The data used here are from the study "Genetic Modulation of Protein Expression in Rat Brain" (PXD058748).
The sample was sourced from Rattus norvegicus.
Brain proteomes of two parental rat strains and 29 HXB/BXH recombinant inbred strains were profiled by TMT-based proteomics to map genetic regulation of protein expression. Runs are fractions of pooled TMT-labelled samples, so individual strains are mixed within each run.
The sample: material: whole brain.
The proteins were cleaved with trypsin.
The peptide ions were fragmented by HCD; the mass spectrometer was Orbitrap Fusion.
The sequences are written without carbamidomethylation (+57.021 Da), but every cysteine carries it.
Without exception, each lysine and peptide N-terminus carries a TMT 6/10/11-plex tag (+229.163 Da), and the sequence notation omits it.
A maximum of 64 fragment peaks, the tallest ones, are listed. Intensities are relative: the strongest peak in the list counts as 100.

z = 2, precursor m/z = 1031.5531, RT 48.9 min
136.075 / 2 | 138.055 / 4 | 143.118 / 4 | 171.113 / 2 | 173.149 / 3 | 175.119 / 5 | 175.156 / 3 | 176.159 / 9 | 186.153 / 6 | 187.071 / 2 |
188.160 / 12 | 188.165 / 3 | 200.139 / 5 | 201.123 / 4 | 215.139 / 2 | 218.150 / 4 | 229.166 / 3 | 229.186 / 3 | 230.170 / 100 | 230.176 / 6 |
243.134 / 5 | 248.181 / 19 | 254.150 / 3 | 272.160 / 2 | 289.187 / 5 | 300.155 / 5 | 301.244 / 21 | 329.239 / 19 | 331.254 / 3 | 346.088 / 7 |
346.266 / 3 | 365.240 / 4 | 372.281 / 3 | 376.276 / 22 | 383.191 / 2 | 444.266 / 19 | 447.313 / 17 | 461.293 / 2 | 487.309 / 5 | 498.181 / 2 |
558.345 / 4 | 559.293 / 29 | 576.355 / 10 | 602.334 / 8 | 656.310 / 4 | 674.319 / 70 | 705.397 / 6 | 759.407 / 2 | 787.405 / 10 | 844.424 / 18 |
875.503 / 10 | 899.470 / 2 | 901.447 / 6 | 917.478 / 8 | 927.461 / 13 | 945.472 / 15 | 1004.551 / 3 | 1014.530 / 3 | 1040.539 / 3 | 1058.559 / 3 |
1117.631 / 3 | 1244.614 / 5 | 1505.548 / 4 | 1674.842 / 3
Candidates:
1) VDDDLGTIEGLEEAK - 0.99
Modified residues: only the fixed ones
Calculated monoisotopic mass: 2061.0883 Da
Error: +1.6 ppm
Intensity explained: 75%
Bond coverage: 14 of 14
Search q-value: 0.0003
Taxon: Rattus norvegicus
Fragment assignments:
136.075 / 2 (?) | 138.055 / 4 (?) | 143.118 / 4 (internal LG-CO) | 171.113 / 2 (internal LG) | 173.149 / 3 (?) | 175.119 / 5 (?) | 175.156 / 3 (?) | 176.159 / 9 (?) | 186.153 / 6 (?) | 187.071 / 2 (internal EG) |
188.160 / 12 (?) | 188.165 / 3 (?) | 200.139 / 5 (?) | 201.123 / 4 (?) | 215.139 / 2 (internal TI) | 218.150 / 4 (?) | 229.166 / 3 (?) | 229.186 / 3 (?) | 230.170 / 100 (cleaved tag) | 230.176 / 6 (?) |
243.134 / 5 (internal IE) | 248.181 / 19 (?) | 254.150 / 3 (internal LGT-H2O) | 272.160 / 2 (internal LGT) | 289.187 / 5 (?) | 300.155 / 5 (internal IEG) | 301.244 / 21 (a(1)) | 329.239 / 19 (b(1)) | 331.254 / 3 (?) | 346.088 / 7 (internal DDD) |
346.266 / 3 (?) | 365.240 / 4 (?) | 372.281 / 3 (?) | 376.276 / 22 (y(1)) | 383.191 / 2 (?) | 444.266 / 19 (b(2)) | 447.313 / 17 (y(2)) | 461.293 / 2 (?) | 487.309 / 5 (?) | 498.181 / 2 (?) |
558.345 / 4 (y(3)-H2O) | 559.293 / 29 (b(3)) | 576.355 / 10 (y(3)) | 602.334 / 8 (?) | 656.310 / 4 (b(4)-H2O) | 674.319 / 70 (b(4)) | 705.397 / 6 (y(4)) | 759.407 / 2 (a(5)) | 787.405 / 10 (b(5)) | 844.424 / 18 (b(6)) |
875.503 / 10 (y(6)) | 899.470 / 2 (?) | 901.447 / 6 (?) | 917.478 / 8 (a(7)) | 927.461 / 13 (b(7)-H2O) | 945.472 / 15 (b(7)) | 1004.551 / 3 (y(7)) | 1014.530 / 3 (?) | 1040.539 / 3 (b(8)-H2O) | 1058.559 / 3 (b(8)) |
1117.631 / 3 (y(8)) | 1244.614 / 5 (b(10)) | 1505.548 / 4 (?) | 1674.842 / 3 (?)